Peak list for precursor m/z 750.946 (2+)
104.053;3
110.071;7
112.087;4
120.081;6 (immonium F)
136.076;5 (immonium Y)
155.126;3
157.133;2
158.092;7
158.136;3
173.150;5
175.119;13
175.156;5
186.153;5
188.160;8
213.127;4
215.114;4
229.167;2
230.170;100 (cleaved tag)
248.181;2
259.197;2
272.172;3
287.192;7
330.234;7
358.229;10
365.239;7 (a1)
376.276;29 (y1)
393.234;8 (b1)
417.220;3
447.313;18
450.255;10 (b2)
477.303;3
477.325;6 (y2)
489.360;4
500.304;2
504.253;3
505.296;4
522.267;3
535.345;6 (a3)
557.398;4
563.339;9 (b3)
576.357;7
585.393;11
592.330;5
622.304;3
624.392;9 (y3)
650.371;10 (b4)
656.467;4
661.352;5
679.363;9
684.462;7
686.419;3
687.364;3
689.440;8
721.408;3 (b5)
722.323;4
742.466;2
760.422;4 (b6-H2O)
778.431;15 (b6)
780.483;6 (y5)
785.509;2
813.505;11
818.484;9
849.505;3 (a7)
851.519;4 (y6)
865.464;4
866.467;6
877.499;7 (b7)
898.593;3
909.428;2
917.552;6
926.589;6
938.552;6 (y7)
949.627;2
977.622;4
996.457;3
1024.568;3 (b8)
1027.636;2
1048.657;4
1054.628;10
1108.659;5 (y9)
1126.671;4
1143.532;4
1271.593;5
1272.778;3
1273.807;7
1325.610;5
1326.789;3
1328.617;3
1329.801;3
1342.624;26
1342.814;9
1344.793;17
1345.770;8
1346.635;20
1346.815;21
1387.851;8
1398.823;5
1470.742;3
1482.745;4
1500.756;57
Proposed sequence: [TMT6plex]-YGLSAGVFTK[TMT6plex] (99%)
Elemental formula: C65[13C]8H115N13[15N]2O18
Theoretical neutral mass: 1499.8754 Da
Bond coverage: 9 of 9
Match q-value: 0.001
Organism: Homo sapiens
Neutral mass: 1499.877 Da
Residues the ladder does not order: none

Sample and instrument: Derived from Homo sapiens. Digestion protease: trypsin. Instrument for these spectra: Q Exactive HF-X. The software merged each recognised isotope cluster into one peak at charge 1.